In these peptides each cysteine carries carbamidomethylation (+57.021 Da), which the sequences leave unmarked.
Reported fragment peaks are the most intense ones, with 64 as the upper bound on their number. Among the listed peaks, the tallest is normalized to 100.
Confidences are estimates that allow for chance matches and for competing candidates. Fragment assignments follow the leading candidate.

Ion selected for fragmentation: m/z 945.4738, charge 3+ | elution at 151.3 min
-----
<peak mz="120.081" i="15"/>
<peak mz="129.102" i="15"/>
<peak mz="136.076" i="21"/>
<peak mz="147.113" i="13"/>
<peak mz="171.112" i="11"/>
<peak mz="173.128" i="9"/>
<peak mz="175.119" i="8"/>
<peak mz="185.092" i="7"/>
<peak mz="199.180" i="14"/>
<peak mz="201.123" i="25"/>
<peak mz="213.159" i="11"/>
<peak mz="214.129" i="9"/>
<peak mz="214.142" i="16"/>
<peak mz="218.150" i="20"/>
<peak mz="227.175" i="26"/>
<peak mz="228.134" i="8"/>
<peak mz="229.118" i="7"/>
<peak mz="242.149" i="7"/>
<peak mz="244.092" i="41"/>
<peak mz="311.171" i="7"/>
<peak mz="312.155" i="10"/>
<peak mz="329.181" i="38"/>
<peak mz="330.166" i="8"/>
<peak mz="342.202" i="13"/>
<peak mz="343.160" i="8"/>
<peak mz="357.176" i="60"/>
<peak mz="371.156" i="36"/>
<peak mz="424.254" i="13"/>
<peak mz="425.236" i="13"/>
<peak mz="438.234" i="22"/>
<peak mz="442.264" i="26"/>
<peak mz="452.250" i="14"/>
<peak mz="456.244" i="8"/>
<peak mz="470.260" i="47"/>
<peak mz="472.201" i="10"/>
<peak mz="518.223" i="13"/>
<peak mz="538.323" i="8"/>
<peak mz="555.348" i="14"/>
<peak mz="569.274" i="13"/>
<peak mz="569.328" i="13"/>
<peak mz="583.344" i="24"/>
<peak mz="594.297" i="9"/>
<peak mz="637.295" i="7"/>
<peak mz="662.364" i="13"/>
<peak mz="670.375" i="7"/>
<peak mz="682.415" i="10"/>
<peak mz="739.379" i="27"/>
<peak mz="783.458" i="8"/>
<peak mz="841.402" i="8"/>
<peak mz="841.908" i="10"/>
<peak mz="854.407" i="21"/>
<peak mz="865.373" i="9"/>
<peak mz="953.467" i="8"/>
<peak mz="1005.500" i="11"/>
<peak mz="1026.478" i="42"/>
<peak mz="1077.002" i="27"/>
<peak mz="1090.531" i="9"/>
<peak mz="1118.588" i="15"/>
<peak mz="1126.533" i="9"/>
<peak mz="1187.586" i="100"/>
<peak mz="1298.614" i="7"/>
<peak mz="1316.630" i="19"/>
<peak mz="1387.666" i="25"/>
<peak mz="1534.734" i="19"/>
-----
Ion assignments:
147.113 y1 +K
218.150 y2 +A
438.234 y4 +GY
569.274 y5 +M
739.379 y7 +GL
854.407 y8 +D
953.467 y9 +V
1090.531 y10 +H
1187.586 y11 +P
594.297 y11²⁺
1316.630 y12 +E
1387.666 y13 +A
1534.734 y14 +F
841.402 y15²⁺ +F
1026.478 y19²⁺
1077.002 y20²⁺ +T
244.092 b3 +GAD
343.160 b4 +V
456.244 b5 +L
569.328 b6 +L
682.415 b7 +I
783.458 b8 +T
129.102 y1-H2O
201.123 y2-NH3
1298.614 y12-H2O
171.112 int GL
185.092 int PS
199.180 int LL-CO
213.159 int VL
227.175 int LL
357.176 int TPSA
371.156 int PSAD
518.223 int PSADF
120.081 imm(F)
136.076 imm(Y)
841.908 y15²⁺ iso1
Candidate: GADVLLITPSADFFAEPHVDGLMGYAK
How sure: 99%
Other possibilities: -
Chemical formula: C130H196N30O39S | Intensity explained: 66% | Neutral mass: 2833.400 Da | Specificity: one end was not made by the enzyme | Order not shown by the fragments: G1-D3, P9-D12, G21-L22, G24-Y25

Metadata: Recorded for this sample: organism: microbial mat metagenome (Epsilon- and Gammaproteobacteria); material: filamentous microbial biofilm; setting: shallow-water marine gas vent, about 3 m depth; extract: total protein, Laemmli buffer and urea, in-gel trypsin digest; method: label-free nanoLC-MS/MS, C18, Q Exactive HF, data-dependent acquisition. The digesting enzyme was trypsin.